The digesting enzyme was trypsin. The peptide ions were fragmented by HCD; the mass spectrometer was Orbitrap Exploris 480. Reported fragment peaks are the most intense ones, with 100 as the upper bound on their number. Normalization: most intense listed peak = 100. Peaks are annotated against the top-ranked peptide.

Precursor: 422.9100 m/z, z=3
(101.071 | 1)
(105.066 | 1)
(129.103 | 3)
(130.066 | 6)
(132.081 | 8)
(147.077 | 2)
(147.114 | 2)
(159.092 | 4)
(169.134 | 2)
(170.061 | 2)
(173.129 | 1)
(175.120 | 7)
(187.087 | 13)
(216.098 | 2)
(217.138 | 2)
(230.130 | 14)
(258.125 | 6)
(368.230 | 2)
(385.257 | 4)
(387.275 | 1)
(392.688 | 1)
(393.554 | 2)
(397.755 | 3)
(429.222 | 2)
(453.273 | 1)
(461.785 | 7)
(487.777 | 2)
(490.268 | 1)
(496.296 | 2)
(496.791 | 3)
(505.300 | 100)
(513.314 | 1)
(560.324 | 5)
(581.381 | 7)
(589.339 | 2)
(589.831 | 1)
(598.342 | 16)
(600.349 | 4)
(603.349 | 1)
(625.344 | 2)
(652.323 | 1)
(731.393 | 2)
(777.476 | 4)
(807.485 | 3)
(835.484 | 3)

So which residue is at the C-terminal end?
The residue is arginine (R).

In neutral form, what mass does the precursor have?
M = (m/z − 1.00728) × 3 = 1265.708 Da.

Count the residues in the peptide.
Number of residues: 11.

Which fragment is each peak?
175.120 is y1 +R; 385.257 is y3 +PI; 581.381 is y5 +PV; 397.755 is y7^2+ +GR; 461.785 is y8^2+ +Q; 505.300 is y9^2+ +S; 598.342 is y10^2+ +W; 258.125 is b2 +AW; 368.230 is y3-NH3; 777.476 is y7-NH3; 453.273 is y8-NH3^2+; 496.296 is y9-H2O^2+; 496.791 is y9-NH3^2+; 589.339 is y10-H2O^2+; 589.831 is y10-NH3^2+; 230.130 is a2; 216.098 is internal SQ; 429.222 is internal SQGR; 101.071 is imm Q; 159.092 is imm W

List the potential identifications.
AWSQGRPVPIR
Conf.: 0.99
Lower-ranked matches: none

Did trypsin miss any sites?
The peptide contains none.

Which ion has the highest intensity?
At m/z 505.300 the ion is y9^2+, which denotes the last 9 residues (SQGRPVPIR), charge 2+.